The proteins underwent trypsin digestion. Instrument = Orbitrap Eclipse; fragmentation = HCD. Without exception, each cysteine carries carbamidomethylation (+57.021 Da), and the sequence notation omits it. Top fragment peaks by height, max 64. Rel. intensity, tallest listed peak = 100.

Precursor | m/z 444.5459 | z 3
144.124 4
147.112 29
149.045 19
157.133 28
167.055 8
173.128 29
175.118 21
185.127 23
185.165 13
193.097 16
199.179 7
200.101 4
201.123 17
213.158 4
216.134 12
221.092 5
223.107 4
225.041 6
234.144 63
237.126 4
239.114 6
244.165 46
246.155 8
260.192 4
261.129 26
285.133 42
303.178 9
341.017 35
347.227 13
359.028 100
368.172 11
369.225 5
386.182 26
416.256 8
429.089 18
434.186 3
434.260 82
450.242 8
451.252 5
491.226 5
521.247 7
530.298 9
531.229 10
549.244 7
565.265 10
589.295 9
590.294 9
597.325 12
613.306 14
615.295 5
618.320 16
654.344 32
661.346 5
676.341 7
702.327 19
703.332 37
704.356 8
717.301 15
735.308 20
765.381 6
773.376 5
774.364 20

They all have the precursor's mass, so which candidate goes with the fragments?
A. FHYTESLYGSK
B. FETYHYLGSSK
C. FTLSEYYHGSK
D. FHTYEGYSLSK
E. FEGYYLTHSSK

Option D. Matched fragment ions of the b and y series: 6 for A, 3 for B, 3 for C, 10 for D and 2 for E.

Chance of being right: 99%
Fragment assignments: 147.112: y1, 216.134: y2-H2O, 234.144: y2, 285.133: b2, 347.227: y3, 368.172: b3-H2O, 386.182: b3, 434.260: y4, 521.247: a4, 531.229: b4-H2O, 549.244: b4, 597.325: y5, 654.344: y6, 717.301: b6-H2O, 735.308: b6, 765.381: y7-H2O